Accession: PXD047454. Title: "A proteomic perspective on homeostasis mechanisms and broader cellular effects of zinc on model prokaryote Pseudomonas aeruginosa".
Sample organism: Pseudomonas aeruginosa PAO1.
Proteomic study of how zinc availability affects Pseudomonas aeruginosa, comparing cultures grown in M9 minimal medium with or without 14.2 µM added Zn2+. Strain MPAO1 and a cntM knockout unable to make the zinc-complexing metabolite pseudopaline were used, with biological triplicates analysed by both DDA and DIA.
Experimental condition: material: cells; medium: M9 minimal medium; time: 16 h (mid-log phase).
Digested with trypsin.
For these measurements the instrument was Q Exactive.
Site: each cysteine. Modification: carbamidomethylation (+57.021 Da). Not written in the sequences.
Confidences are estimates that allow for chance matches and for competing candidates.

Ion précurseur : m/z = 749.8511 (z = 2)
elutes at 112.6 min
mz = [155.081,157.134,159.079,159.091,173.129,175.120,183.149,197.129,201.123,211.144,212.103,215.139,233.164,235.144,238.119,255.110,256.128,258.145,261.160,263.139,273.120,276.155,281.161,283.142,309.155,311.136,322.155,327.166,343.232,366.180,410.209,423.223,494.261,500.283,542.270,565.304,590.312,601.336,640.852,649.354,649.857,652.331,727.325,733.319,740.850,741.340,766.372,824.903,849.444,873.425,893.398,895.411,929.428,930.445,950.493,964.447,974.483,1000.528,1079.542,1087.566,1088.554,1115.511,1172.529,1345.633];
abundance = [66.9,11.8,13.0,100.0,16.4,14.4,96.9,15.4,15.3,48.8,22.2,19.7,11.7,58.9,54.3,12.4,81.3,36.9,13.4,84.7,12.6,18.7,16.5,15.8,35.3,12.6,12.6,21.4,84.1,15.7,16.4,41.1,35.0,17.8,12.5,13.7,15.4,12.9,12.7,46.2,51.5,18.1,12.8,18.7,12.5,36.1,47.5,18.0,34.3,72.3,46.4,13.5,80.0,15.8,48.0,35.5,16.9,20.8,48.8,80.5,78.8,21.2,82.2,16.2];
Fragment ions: y(2) at 276.155; y(3) at 423.223; y(4) at 494.261; y(5) at 565.304; y(6) at 652.331; y(7) at 766.372; y(8) at 929.428; y(9) at 1115.511; y(10) at 1172.529; b(2) at 155.081; b(3) at 256.128; b(4) at 327.166; b(7) at 733.319; y(2)-H2O at 258.145; b(3)-H2O at 238.119; b(4)-H2O at 309.155; b(5)-H2O at 366.180; precursor-H2O++ at 740.850; precursor-NH3++ at 741.340; internal NSA-H2O at 255.110; internal NSA at 273.120; imm(W) at 159.091
Match: PGTAGWYNSAAFEK
Probability: 0.99
Also possible: n/a
Formula: C69H95N17O21 | Calculated mass: 1497.6888 Da | Mass error: -0.8 ppm | Intensity explained: 39% | Bond coverage: 11 of 13 | Source protein: Enoyl-[acyl-carrier-protein] reductase [NADH] (fabV, Q9HZP8) | Position in protein: 83-96 | Precursor neutral mass: 1497.688 Da